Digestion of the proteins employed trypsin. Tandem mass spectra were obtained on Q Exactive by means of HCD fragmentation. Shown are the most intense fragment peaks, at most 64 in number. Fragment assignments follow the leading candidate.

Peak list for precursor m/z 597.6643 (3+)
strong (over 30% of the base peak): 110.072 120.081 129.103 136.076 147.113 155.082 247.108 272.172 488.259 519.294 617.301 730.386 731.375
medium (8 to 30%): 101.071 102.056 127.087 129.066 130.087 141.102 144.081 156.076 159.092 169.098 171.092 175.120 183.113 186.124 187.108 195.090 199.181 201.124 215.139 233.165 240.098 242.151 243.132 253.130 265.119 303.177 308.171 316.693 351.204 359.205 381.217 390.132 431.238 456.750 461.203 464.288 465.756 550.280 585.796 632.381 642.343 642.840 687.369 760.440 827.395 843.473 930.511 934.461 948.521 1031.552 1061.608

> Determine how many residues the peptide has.
19 residues in total.

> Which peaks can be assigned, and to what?
- 175.12: y1 +R
- 303.18: y3 +GA
- 431.24: y5 +GA
- 488.26: y6 +G
- 617.30: y7 +E
- 730.39: y8 +L
- 843.47: y9 +L
- 1031.55: y11 +ST
- 169.10: b2 +PA
- 519.29: b6
- 632.38: b7 +L
- 760.44: b8 +Q
- 948.52: b10 +ST
- 1061.61: b11 +L
- 930.51: b10-H2O
- 141.10: a2
- 351.20: PGPV internal
- 464.29: PGPVL internal
- 101.07: Q immonium
- 102.06: E immonium

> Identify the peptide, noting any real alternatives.
PAPGPVLQSTLLEGGAGAR [near certain, 99%]

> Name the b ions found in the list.
b2, b6, b7, b8, b10 and b11.